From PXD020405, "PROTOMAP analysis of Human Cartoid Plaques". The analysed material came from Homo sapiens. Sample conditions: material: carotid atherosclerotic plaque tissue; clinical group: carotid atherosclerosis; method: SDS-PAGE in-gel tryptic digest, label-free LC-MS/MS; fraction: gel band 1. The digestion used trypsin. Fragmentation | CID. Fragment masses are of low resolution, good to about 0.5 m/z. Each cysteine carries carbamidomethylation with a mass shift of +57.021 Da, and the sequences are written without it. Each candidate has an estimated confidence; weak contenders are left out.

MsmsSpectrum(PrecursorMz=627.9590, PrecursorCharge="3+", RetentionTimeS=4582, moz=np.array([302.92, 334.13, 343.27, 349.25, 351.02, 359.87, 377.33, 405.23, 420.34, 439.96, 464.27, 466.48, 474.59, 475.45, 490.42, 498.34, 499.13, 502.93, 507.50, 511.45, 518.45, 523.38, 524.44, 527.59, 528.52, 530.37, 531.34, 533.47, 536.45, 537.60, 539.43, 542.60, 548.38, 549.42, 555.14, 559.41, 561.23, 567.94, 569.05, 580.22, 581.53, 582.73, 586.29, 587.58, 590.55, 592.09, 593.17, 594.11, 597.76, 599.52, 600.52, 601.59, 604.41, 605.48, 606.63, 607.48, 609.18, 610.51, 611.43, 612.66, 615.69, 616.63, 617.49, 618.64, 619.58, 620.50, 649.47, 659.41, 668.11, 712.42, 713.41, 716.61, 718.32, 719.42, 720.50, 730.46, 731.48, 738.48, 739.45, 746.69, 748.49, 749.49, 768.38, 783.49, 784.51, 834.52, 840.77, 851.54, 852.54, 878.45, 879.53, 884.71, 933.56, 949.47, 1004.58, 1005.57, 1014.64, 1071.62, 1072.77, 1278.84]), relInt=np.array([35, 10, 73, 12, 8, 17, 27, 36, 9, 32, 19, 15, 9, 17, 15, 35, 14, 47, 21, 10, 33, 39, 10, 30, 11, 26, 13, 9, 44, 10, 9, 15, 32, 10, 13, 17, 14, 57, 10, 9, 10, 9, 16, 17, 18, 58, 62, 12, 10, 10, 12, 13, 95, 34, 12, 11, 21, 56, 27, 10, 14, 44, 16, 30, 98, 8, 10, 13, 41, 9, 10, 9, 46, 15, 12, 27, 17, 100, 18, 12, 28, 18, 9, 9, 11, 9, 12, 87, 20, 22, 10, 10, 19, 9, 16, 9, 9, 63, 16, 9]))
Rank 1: SPYTVTVGQACNPSACR(me)
Estimated probability: 0.90
Calculated monoisotopic mass: 1880.8509 Da
Mass error: +2.3 ppm
Bond coverage: 11 of 16
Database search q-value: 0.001
Taxon: Homo sapiens
Neutral mass: 1880.855 Da
Stretches of unproven order: S1-V5, C16-R17
Matched peaks:
302.92 y5++
349.25 y2
420.34 y3
439.96 y7++
475.45 y8++
502.93 b10++
507.50 y4
530.37 b5-H2O or y9-H2O++
539.43 y9++
548.38 b5
549.42 b5 M+1
567.94 y10++
604.41 y5
605.48 y5 M+1
649.47 b6
668.11 y12++
718.32 y6
719.42 y6 M+1
730.46 b7-H2O
748.49 b7
878.45 y7
879.53 y7 M+1
933.56 b9
949.47 y8
1004.58 b10
1005.57 b10 M+1